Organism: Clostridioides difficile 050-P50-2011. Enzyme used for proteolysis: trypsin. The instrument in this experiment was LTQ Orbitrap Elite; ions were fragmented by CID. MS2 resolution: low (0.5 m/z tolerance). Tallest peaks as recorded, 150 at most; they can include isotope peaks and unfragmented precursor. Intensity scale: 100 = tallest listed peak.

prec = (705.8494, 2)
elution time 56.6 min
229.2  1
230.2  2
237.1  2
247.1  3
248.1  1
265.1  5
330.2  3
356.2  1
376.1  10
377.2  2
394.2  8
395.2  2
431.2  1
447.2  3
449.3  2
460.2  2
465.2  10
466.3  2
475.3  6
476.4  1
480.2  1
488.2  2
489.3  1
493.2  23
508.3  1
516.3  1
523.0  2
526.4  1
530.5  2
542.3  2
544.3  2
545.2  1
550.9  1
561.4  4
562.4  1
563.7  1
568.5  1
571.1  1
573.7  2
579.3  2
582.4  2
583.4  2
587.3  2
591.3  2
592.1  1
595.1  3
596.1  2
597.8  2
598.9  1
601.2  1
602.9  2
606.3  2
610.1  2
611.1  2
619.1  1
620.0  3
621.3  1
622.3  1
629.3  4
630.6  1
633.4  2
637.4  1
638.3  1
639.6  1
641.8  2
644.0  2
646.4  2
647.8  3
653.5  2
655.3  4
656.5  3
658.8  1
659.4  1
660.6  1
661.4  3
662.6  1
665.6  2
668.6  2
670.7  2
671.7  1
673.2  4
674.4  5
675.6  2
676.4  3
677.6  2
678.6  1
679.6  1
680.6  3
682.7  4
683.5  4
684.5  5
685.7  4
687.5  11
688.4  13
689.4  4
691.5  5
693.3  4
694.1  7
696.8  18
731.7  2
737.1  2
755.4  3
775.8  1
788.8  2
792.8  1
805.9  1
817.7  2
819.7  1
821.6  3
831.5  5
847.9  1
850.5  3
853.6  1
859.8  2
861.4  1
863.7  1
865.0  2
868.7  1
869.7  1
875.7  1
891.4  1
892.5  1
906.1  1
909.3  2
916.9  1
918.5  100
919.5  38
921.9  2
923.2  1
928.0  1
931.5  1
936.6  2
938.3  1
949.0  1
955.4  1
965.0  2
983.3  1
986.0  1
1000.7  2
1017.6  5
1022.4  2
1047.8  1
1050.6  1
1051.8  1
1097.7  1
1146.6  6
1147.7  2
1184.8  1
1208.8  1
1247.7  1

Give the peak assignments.
247.1	b2-H2O
265.1	b2
376.1	b3-H2O or y4
394.2	b3
395.2	b3 M+1
447.2	y5
465.2	a4
475.3	b4-H2O
476.4	b4-H2O M+1
493.2	b4
561.4	y6
562.4	y6 M+1
674.4	y7
696.8	p-H2O++
821.6	y8
850.5	b7
918.5	y9
919.5	y9 M+1
1146.6	y11
1147.7	y11 M+1

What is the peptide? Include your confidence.
YTEVPFINAGDGK (firm)

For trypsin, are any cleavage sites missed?
The peptide contains none.